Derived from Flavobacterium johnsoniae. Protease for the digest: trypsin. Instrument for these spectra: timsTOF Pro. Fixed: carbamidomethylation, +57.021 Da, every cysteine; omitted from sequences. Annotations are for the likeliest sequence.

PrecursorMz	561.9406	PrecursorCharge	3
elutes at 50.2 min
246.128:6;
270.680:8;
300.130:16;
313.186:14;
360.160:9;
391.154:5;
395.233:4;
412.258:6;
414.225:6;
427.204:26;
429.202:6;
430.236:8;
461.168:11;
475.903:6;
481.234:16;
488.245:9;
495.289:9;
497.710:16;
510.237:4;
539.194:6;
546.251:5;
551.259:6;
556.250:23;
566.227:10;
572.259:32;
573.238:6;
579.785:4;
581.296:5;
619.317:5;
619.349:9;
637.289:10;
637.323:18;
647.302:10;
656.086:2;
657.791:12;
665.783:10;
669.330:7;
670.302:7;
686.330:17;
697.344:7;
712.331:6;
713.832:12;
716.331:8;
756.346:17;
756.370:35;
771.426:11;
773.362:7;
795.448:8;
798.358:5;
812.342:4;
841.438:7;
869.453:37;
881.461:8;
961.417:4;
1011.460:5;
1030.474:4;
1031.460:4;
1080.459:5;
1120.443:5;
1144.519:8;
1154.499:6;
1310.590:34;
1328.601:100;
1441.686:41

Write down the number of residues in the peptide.
Residues: 14.

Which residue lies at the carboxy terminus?
Arginine, symbol R.

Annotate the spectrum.
300.130 → internal-GQN
395.233 → b4-H2O+
412.258 → internal-LLGQ
427.204 → y3+
481.234 → y12+++
556.250 → y4+
572.259 → y9++
637.323 → b6-H2O+
669.330 → y5+
712.331 → y12-H2O++
756.370 → y6+
798.358 → b7-NH3+
869.453 → y7+
1011.460 → y8-H2O+
1310.590 → y11-H2O+
1328.601 → y11+
1441.686 → y12+

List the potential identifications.
ELLGQNCLSIEDHR
Confidence: almost certain, 99%